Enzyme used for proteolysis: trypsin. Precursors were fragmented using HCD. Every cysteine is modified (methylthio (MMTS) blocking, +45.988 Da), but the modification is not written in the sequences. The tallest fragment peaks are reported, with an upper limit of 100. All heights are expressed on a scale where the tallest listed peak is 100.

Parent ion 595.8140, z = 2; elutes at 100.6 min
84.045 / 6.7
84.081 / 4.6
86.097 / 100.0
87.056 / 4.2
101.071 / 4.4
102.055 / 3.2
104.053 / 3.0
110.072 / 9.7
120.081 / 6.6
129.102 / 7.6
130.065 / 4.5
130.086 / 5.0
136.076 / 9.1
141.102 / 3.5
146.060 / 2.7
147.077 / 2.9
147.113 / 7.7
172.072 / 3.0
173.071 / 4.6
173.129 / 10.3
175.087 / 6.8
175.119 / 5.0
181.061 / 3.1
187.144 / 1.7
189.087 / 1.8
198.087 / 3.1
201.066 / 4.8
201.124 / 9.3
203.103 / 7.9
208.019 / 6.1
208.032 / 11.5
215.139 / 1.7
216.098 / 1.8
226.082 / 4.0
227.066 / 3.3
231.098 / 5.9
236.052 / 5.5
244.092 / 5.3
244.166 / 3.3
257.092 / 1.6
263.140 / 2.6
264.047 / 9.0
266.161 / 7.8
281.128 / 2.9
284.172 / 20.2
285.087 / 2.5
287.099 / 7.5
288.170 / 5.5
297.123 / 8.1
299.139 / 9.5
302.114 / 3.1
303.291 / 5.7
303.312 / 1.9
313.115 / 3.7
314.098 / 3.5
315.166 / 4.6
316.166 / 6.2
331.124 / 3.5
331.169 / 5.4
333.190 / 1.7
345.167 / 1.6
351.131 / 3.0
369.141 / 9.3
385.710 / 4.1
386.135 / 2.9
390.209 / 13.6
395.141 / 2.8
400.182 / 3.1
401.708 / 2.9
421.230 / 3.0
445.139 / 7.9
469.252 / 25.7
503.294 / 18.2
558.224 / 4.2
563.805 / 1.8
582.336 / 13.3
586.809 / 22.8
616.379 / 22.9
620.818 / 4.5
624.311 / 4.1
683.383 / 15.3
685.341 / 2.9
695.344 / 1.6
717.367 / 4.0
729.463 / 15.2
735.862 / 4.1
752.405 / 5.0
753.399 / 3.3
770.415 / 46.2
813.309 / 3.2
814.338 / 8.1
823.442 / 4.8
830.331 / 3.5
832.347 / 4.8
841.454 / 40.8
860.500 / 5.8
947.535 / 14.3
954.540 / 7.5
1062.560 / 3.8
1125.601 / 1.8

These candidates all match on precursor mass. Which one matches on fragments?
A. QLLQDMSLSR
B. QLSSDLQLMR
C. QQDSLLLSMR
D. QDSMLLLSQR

D, namely QDSMLLLSQR.

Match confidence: 99%
Marked peaks: 84.045 = imm Q-NH3, 86.097 = imm L/I, 101.071 = a1, 104.053 = imm M, 175.119 = y1, 216.098 = a2, 226.082 = b2-H2O, 227.066 = b2-NH3, 244.092 = b2, 313.115 = b3-H2O, 314.098 = b3-NH3, 331.124 = b3, 390.209 = y3, 445.139 = b4-NH3, 503.294 = y4, 558.224 = b5-NH3, 586.809 = p-H2O++, 616.379 = y5, 729.463 = y6, 860.500 = y7, 947.535 = y8, 1062.560 = y9